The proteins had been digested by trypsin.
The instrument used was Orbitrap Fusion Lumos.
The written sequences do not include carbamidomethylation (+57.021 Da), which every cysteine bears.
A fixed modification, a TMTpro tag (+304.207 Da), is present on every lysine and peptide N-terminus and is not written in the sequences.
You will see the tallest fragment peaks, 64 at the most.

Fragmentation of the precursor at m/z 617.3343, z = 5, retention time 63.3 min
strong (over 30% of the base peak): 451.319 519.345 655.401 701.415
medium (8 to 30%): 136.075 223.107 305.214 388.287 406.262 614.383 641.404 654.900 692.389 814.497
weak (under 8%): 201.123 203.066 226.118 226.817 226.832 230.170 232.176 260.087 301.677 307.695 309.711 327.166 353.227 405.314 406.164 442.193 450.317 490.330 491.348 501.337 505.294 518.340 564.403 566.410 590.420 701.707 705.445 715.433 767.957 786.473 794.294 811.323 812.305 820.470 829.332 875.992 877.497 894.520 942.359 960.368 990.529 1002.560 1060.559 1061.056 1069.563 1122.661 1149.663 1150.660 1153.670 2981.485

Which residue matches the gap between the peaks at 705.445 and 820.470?
Observed 115.025, residue mass 115.027, matched to aspartate (D).

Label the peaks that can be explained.
y1: 451.319
y2: 614.383
y2²⁺: 307.695
y3: 701.415
y4: 814.497
y6: 1002.560
b1: 406.262
b2: 519.345
b4: 705.445
b5: 820.470
b6: 877.497
b7²⁺: 655.401
b9²⁺: 767.957
b11²⁺: 875.992
b13²⁺: 990.529
b15²⁺: 1069.563
b2-H2O: 501.337
b15-H2O²⁺: 1060.559
b15-NH3²⁺: 1061.056
a2: 491.348
a3: 590.420
int(IS): 201.123
int(SD): 203.066
int(PQ): 226.118
int(SDG): 260.087
int(PQT): 327.166
int(PQTD): 442.193
int(GK): 490.330
int(SDGK): 692.389
imm Y: 136.075
tag ion: 305.214

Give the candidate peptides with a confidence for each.
TIVSDGKPQTDNDTGMISYK
Conf.: confident
Close rivals: nothing close

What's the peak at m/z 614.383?
Identity of m/z 614.383: y2 - the last 2 residues (YK), charge 1+.

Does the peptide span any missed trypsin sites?
The peptide contains none.

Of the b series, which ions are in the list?
b1, b2, b4, b5, b6, b7, b9, b11, b13 and b15.

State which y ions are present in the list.
y1, y2, y3, y4 and y6.